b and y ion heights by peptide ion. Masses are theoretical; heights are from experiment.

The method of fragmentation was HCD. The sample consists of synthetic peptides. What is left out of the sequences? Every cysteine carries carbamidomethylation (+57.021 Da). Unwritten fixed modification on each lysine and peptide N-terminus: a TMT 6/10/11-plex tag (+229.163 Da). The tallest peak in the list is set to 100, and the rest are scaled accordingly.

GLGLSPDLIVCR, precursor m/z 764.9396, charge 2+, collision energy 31
#1 175.119=39.0% = y1
#2 287.192=18.0% = b1
#3 335.150=3.0% = y2
#4 400.276=27.0% = b2
#5 434.218=9.0% = y3
#6 457.297=17.0% = b3
#7 547.302=3.0% = y4
#8 570.381=24.0% = b4
#9 657.413=42.0% = b5
#10 660.386=98.0% = y5
#11 869.493=100.0% = b7
#12 872.466=25.0% = y7
#13 959.498=31.0% = y8
#14 982.577=27.0% = b8
#15 1072.582=10.0% = y9
#16 1095.661=30.0% = b9
#17 1129.603=37.0% = y10
#18 1194.729=15.0% = b10
#19 1242.688=11.0% = y11
#20 1354.760=12.0% = b11

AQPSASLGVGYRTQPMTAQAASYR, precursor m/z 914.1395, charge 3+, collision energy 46
#1 175.119=65.0% = y1
#2 301.207=100.0% = b1
#3 338.182=15.0% = y2
#4 425.214=11.0% = y3
#5 429.266=82.0% = b2
#6 496.251=9.0% = y4
#7 567.289=10.0% = y5
#8 613.351=12.0% = b4
#9 684.388=12.0% = b5
#10 695.347=5.0% = y6
#11 766.384=10.0% = y7
#12 771.420=30.0% = b6
#13 823.447=13.0% = b14 2+
#14 867.432=6.0% = y8
#15 884.504=4.0% = b7
#16 937.493=5.0% = b16 2+
#17 941.525=13.0% = b8
#18 988.017=5.0% = b17 2+
#19 1095.525=18.0% = y10
#20 1324.631=7.0% = y12

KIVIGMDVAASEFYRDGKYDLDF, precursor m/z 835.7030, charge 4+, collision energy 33
#1 294.218=8.3% = b1 2+
#2 350.760=33.3% = b2 2+
#3 400.294=100.0% = b3 2+
#4 456.836=50.0% = b4 2+
#5 485.347=33.3% = b5 2+
#6 550.867=16.7% = b6 2+
#7 608.380=100.0% = b7 2+
#8 657.915=33.3% = b8 2+
#9 693.433=33.3% = b9 2+
#10 728.952=16.7% = b10 2+
#11 752.082=33.3% = b16 3+
#12 834.417=25.0% = y11 2+
#13 942.454=16.7% = y13 2+
#14 977.973=16.7% = y14 2+
#15 1013.491=25.0% = y15 2+
#16 1086.567=25.0% = y7
#17 1120.539=16.7% = y17 2+
#18 1214.570=25.0% = y19 2+
#19 1271.112=16.7% = y20 2+

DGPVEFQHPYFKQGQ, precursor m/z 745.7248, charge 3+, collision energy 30
#1 147.076=5.7% = y1
#2 332.156=2.9% = y3
#3 345.197=28.6% = b1
#4 402.219=11.4% = b2
#5 500.277=2.9% = y6 2+
#6 548.803=100.0% = y7 2+
#7 570.288=57.1% = b8 2+
#8 598.340=28.6% = b4
#9 617.333=22.9% = y8 2+
#10 618.814=5.7% = b9 2+
#11 689.414=22.9% = y4
#12 700.346=8.6% = b10 2+
#13 727.382=80.0% = b5
#14 754.896=5.7% = y10 2+
#15 773.880=2.9% = b11 2+
#16 836.483=25.7% = y5
#17 874.451=31.4% = b6
#18 945.989=5.7% = y14 2+
#19 999.546=17.1% = y6
#20 1002.509=77.1% = b7
#21 1096.599=97.1% = y7
#22 1139.568=17.1% = b8
#23 1233.658=5.7% = y8

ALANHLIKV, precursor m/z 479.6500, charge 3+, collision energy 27
#1 368.719=100.0% = b5 2+
#2 419.789=7.0% = y5 2+
#3 425.261=54.0% = b6 2+
#4 475.344=42.0% = y2
#5 481.803=16.0% = b7 2+
#6 485.328=4.0% = b3
#7 588.428=68.0% = y3
#8 599.371=35.0% = b4
#9 701.512=18.0% = y4
#10 736.430=7.0% = b5

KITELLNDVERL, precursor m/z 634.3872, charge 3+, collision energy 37
#1 132.102=3.0% = y1
#2 288.203=21.0% = y2
#3 294.218=24.0% = b1 2+
#4 350.760=16.0% = b2 2+
#5 401.284=21.0% = b3 2+
#6 417.246=5.0% = y3
#7 465.805=74.0% = b4 2+
#8 516.314=55.0% = y4
#9 522.347=59.0% = b5 2+
#10 578.889=38.0% = b6 2+
#11 587.428=9.0% = b1
#12 631.341=9.0% = y5
#13 635.910=19.0% = b7 2+
#14 693.424=100.0% = b8 2+
#15 700.512=2.0% = b2
#16 742.958=9.0% = b9 2+
#17 745.384=22.0% = y6
#18 807.479=11.0% = b10 2+
#19 858.468=15.0% = y7
#20 930.602=5.0% = b4
#21 971.552=10.0% = y8
#22 1043.687=3.0% = b5
#23 1100.595=5.0% = y9
#24 1156.771=1.0% = b6
#25 1201.642=9.0% = y10
#26 1314.726=5.0% = y11